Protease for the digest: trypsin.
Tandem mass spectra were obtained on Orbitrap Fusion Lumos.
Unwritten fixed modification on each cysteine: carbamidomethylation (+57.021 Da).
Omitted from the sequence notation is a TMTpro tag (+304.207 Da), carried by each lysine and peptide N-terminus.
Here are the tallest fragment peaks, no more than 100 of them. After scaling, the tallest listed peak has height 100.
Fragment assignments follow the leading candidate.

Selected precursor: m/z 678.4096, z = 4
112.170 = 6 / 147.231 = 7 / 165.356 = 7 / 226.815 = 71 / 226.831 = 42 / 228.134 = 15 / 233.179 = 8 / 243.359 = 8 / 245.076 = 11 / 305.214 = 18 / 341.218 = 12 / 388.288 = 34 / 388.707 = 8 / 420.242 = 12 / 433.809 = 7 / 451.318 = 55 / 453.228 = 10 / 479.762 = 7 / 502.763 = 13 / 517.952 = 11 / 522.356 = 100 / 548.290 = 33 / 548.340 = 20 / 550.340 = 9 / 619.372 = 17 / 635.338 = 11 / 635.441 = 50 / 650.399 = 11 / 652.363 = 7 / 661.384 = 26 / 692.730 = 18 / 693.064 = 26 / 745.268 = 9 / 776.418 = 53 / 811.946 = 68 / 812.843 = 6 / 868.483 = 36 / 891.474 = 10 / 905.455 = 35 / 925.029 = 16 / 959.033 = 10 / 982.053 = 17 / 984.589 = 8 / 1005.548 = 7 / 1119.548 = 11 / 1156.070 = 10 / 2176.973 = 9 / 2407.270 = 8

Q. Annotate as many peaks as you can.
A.
* 522.356 = y2
* 811.946 = b9 2+
* 451.318 = y1
* 776.418 = b4
* 635.441 = y3
* 868.483 = b10 2+
* 905.455 = b5
* 661.384 = b3
* 548.340 = internal DK
* 305.214 = tag ion
* 619.372 = internal DKA
* 982.053 = b12 2+
* 925.029 = b11 2+
* 228.134 = internal LN
* 420.242 = b1
* 341.218 = internal LLN
* 245.076 = internal DE
* 1119.548 = b7

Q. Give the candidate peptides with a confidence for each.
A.
* DQIDEVDKALLNLLAK: 99%

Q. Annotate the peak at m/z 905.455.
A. m/z 905.455 corresponds to b5, i.e. the first 5 residues (DQIDE), charge 1+.